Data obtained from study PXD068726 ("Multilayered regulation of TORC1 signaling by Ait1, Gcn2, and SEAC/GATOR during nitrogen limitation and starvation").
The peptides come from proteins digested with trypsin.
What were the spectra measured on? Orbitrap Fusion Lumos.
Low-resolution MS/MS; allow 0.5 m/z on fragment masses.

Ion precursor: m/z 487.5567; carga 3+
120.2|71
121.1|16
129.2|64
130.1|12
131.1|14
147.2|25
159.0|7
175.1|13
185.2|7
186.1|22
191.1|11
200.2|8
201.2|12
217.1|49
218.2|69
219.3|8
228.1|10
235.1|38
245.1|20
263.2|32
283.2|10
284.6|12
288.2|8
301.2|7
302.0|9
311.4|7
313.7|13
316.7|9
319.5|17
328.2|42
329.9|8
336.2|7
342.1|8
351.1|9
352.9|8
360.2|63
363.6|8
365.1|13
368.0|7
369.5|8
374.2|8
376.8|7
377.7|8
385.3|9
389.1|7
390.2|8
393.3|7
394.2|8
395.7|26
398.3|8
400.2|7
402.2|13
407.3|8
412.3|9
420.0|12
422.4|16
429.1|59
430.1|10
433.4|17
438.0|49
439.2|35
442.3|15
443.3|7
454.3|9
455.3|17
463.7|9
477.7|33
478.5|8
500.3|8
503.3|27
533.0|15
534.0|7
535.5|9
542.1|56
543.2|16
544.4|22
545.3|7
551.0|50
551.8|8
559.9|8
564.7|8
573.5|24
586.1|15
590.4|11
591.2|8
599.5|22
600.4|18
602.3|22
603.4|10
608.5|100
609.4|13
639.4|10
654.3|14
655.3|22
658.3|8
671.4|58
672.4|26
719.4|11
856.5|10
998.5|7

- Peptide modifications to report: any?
  Yes, the peptide carries phosphorylation on S7.

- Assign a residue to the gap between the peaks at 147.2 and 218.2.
  For a gap of 71.0, the match is alanine (A), with residue mass 71.0.

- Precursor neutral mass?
  1459.648 Da = 3 × (m/z − 1.00728).

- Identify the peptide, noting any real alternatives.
  FDEDGKS(ph)IRDAK
Match confidence: secure, 99%

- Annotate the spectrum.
  608.5 [y11-H3PO4²⁺ or b11-H3PO4²⁺]; 120.2 [immonium F]; 218.2 [y2]; 129.2 [y1-H2O]; 429.1 [y8-H3PO4²⁺]; 551.0 [y10-H3PO4²⁺]; 438.0 [b8-H3PO4²⁺]; 235.1 [a2]; 477.7 [y8²⁺ or b8-H2O²⁺]; 263.2 [b2]; 147.2 [y1]; 573.5 [b10-H3PO4²⁺]; 602.3 [y5]; 245.1 [b2-H2O or y4²⁺]; 455.3 [prec-H3PO4³⁺]; 201.2 [y2-NH3]; 856.5 [y8-H3PO4]; 603.4 [y5+i]; 385.3 [y6²⁺]; 535.5 [y9²⁺]; 200.2 [y2-H2O]; 564.7 [b9²⁺]; 374.2 [b3-H2O]; 336.2 [y6-H3PO4²⁺]

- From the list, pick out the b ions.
  b2 and b9.